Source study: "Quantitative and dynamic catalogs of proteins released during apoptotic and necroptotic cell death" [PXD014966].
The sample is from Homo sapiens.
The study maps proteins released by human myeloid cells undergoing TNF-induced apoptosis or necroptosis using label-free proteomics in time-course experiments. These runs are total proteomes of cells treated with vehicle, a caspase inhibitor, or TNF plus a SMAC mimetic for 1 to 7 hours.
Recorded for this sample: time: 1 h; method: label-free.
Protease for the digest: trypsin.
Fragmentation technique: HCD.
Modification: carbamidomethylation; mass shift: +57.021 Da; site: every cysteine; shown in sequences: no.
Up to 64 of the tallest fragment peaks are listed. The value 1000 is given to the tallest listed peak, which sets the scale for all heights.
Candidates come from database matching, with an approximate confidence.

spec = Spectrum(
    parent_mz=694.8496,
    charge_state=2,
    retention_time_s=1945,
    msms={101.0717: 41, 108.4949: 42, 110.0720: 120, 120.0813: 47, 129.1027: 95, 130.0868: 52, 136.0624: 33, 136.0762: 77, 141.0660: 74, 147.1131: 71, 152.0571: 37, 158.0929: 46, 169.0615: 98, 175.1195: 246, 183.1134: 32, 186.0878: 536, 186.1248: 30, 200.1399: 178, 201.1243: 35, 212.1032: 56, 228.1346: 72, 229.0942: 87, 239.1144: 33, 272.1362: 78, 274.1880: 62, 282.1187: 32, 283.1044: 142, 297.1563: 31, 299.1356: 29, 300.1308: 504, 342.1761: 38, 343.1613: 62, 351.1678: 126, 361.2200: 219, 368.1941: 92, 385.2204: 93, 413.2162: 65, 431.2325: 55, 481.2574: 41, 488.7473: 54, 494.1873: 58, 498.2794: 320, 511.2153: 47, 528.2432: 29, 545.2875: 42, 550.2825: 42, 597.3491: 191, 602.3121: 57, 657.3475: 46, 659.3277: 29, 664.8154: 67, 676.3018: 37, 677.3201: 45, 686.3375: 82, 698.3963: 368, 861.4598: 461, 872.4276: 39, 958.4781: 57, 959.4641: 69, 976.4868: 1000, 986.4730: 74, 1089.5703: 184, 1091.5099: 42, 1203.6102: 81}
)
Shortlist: {"ANNIDYTVHSVR": 0.99}
Modified residues: none; Mass error: +0.2 ppm; Explained intensity: 82%; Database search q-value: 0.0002; Protein match: Tripeptidyl-peptidase 2 (TPP2, P29144); Protein positions: 468-479; Species: Homo sapiens; Order taken from the database: none
Ion assignments:
y1 175.1195
y2 274.1880
y3 361.2200
y4 498.2794
y5 597.3491
y6 698.3963
y7 861.4598
y7++ 431.2325
y8 976.4868
y8++ 488.7473
y9 1089.5703
y9++ 545.2875
y10 1203.6102
y10++ 602.3121
y11++ 659.3277
b2 186.0878
b3 300.1308
b4 413.2162
b5 528.2432
y4-NH3 481.2574
y8-H2O 958.4781
y8-NH3 959.4641
b2-NH3 169.0615
b3-H2O 282.1187
b3-NH3 283.1044
b5-NH3 511.2153
a2 158.0929
a3 272.1362
a4 385.2204
parent-NH3++ 686.3375
internal TV-H2O 183.1134
internal NI-CO 200.1399
internal TV 201.1243
internal NI 228.1346
internal NN 229.0942
internal NNI 342.1761
internal NID 343.1613
immonium H 110.0720
immonium Y 136.0762